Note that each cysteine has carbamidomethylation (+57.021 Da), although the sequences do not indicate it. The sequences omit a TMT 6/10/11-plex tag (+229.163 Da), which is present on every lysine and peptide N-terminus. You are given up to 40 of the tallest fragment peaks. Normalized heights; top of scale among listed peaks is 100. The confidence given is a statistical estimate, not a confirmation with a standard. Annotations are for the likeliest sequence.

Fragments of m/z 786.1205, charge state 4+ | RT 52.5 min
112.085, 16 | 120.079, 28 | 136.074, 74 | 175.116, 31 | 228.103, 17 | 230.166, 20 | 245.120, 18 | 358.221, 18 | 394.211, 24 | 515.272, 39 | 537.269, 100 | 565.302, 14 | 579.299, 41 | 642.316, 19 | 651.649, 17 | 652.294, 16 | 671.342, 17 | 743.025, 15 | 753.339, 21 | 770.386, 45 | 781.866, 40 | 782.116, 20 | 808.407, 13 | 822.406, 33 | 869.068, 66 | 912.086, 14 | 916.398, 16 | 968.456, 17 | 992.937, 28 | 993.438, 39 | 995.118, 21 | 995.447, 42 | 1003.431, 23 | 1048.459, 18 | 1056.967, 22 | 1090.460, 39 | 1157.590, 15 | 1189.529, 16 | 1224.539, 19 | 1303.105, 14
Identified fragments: immonium R-NH3 112.085, immonium F 120.079, immonium Y 136.074, y1 175.116, cleaved tag 230.166, y2-NH3 245.120, b1 358.221, b5^2 394.211, b7^2 515.272, y4 537.269, b8^2 579.299, b14^3 651.649, y5 652.294, b10^2 671.342, y6 753.339, b5-NH3 770.386, prec-NH3^4 781.866, prec-NH3^4 13C 782.116, b12-NH3^2 822.406, b20^3 869.068, y7 916.398, b14-NH3^2 968.456, y16^2 992.937, y16^2 13C 993.438, y8 1003.431, y17-NH3^2 1048.459, y17^2 1056.967, y9 1090.460, b8 1157.590, y10 1189.529, b20^2 1303.105
Peptide: QASRDLEQPSYRYEVSSYTDQFSR [near certain, 99%]
Modifications: only the fixed ones | Elemental formula: C133[13C]4H206N37[15N]O47 | Theoretical neutral mass: 3140.5002 Da | Intensity explained: 84% | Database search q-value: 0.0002 | Measured neutral mass: 3140.453 Da | Residues the ladder does not order: A2-D5, L6-E7, P9-S10, Y11-E14, Q21-S23

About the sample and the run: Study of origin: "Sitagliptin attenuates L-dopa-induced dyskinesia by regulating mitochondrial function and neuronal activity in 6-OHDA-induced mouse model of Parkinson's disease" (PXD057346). Source species: Mus musculus. Sample details: run type: fraction series; material: striatum; mixed conditions: vehicle + L-dopa and sitagliptin + L-dopa; fraction: fraction 11. Protein digestion was performed with trypsin. The mass spectrometer used was Orbitrap Exploris 240, with HCD as the fragmentation method.